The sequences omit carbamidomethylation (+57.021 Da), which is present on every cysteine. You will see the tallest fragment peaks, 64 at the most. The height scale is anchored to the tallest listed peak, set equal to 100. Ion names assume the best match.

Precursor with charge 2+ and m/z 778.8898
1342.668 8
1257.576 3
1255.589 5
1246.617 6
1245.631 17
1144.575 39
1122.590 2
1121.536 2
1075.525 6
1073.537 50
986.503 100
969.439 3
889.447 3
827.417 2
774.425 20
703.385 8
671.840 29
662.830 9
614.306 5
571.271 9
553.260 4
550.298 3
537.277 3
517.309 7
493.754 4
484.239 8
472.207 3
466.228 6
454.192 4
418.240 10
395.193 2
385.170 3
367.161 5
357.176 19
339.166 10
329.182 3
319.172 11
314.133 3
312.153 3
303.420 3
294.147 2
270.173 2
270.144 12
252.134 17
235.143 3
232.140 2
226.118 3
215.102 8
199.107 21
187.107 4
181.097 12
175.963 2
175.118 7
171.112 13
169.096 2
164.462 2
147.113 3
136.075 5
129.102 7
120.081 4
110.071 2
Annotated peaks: internal-PT-CO 171.11, y1 175.12, internal-PT-H2O 181.10, a2 187.11, internal-PT 199.11, b2 215.10, y2 232.14, internal-PTA-H2O 252.13, internal-PTA 270.14, b3-H2O 294.15, b3 312.15, internal-DPT 314.13, y3 319.17, internal-PTAS 357.18, internal-DPTA 385.17, b4-H2O 395.19, y4 418.24, b5-H2O 466.23, b5 484.24, y9++ 493.75, y5 517.31, y10++ 537.28, b6-H2O 553.26, b6 571.27, y12-H2O++ 614.31, y13-H2O++ 662.83, y13++ 671.84, y6 703.39, y7 774.43, y8 889.45, y9 986.50, y10 1073.54, b11-H2O 1121.54, y11 1144.58, y12 1245.63, y13 1342.67
Hits:
#1 VDPTASPDAWVVSGR [99%]
Elemental formula: C68H105N19O23 | Backbone bonds with an ion: 13 of 14 | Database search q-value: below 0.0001 | Order not fixed by the main ion series: V1-D2

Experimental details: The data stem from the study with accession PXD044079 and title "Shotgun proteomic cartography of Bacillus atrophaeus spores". Source organism: Bacillus atrophaeus ATCC 9372. Recorded for this sample: strain: ATCC 9372; material: spores; extract: SDS-PAGE single band, trypsin digest. Peptides were generated by digestion with trypsin. Instrument = Q Exactive HF.